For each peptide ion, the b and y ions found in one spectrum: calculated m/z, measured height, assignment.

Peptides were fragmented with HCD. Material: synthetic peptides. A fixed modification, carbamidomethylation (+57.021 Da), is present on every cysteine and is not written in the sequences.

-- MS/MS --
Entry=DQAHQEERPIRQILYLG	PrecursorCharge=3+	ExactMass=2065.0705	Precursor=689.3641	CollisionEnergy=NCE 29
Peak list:
189.123 [3899](y2)  244.093 [4799](b2)
315.130 [900](b3)  352.187 [600](y3)
452.189 [1100](b4)  497.720 [800](b8^2)
580.247 [500](b5)  614.880 [800](y10^2)
679.401 [4099](y11^2)  680.839 [1400](b11^2)
709.290 [1200](b6)  743.922 [1899](y12^2)
801.411 [800](b13^2)  807.952 [6298](y13^2)
857.953 [4799](b14^2)  876.481 [7499](y14^2)
912.000 [9701](y15^2)  939.484 [9999](b15^2)
1072.651 [600](y9)

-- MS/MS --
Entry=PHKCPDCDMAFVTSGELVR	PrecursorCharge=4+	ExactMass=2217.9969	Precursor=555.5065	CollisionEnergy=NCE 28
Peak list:
175.119 [900](y1)  235.119 [700](b2)
274.187 [500](y2)  287.171 [100](y5^2)
330.687 [400](y6^2)  368.166 [400](b6^2)
381.211 [900](y7^2)  387.271 [1899](y3)
505.695 [900](b8^2)  516.314 [1500](y4)
520.553 [1000](b13^3)  571.215 [800](b9^2)
573.336 [5698](y5)  606.733 [7299](b10^2)
660.367 [6201](y6)  680.268 [9999](b11^2)
729.802 [2600](b12^2)  761.415 [6498](y7)
780.326 [400](b13^2)  860.484 [700](y8)
1010.382 [100](b8)  1212.459 [200](b10)

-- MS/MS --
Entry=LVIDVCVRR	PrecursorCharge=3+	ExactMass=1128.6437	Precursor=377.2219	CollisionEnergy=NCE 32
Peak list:
175.119 [2199](y1)  213.160 [1000](b2)
295.663 [500](y4^2)  331.220 [200](y2)
345.197 [9999](y5^2)  402.711 [2600](y6^2)
430.288 [200](y3)  459.253 [8100](y7^2)
508.787 [2600](y8^2)  590.319 [500](y4)
689.388 [200](y5)  804.414 [500](y6)

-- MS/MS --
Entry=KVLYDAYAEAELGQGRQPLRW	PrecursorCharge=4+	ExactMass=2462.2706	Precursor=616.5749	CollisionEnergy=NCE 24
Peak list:
205.097 [1000](y1)  228.171 [200](b2)
341.255 [500](b3)  345.695 [200](b6^2)
404.232 [400](y10^3)  427.226 [500](b7^2)
447.246 [400](y11^3)  456.762 [900](y7^2)
462.745 [1100](b8^2)  470.925 [700](y12^3)
504.318 [400](b4)  513.939 [200](y13^3)
520.791 [800](y8^2)  527.266 [1400](b9^2)
537.618 [600](y14^3)  549.302 [9999](y9^2)
562.785 [800](b10^2)  571.335 [300](y4)
591.973 [400](y15^3)  605.844 [6498](y10^2)
619.345 [800](b5)  627.306 [700](b11^2)
670.365 [6298](y11^2)  683.848 [100](b12^2)
690.382 [3401](b6)  699.394 [200](y5)
705.884 [6801](y12^2)  753.734 [300](b20^3)
770.405 [4699](y13^2)  779.066 [200](y20^3)
805.924 [3100](y14^2)  853.445 [2400](b7)
887.455 [300](y15^2)  924.483 [1400](b8)
1053.525 [1000](b9)  1124.562 [300](b10)
1253.605 [200](b11)

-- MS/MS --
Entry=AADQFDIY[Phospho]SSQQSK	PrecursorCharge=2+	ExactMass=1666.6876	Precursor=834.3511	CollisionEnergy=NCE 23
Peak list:
147.113 [400](y1)  234.145 [1500](y2)
258.108 [700](b3)  362.203 [600](y3)
386.167 [3000](b4)  533.235 [3000](b5)
577.294 [1200](y5)  648.262 [2199](b6)
664.326 [3300](y6)  705.800 [1600](y11^2)
761.346 [2500](b7)  763.314 [1000](y12^2)
907.356 [8197](y7)  1004.376 [1500](b8)
1020.440 [4099](y8)  1135.467 [9999](y9)
1282.535 [4799](y10)

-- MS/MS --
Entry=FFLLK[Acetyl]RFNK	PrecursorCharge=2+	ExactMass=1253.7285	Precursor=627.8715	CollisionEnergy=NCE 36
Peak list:
147.113 [1999](y1)  261.156 [1500](y2)
295.144 [8100](b2)  408.224 [1999](y3)
424.261 [500](y6^2)  480.803 [2500](y7^2)
554.337 [1300](y8^2)  564.325 [1600](y4)
734.431 [4799](y5)  847.515 [8398](y6)
960.599 [9999](y7)  1107.667 [1600](y8)
1108.630 [1000](b8)

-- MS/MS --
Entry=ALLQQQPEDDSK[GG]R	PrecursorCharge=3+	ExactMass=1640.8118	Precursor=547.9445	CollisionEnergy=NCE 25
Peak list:
175.119 [700](y1)  185.128 [4899](b2)
252.648 [200](y3^2)  298.213 [1400](b3)
310.162 [200](y4^2)  367.675 [500](y5^2)
417.257 [400](y2)  426.271 [900](b4)
480.723 [9999](y7^2)  504.289 [1400](y3)
544.752 [800](y8^2)  554.330 [1300](b5)
608.781 [2199](y9^2)  619.316 [1999](y4)
672.811 [3200](y10^2)  682.388 [2300](b6)
729.353 [9501](y11^2)  734.343 [5000](y5)
785.895 [400](y12^2)  863.385 [1000](y6)
960.438 [6801](y7)  1088.497 [600](y8)
1216.555 [500](y9)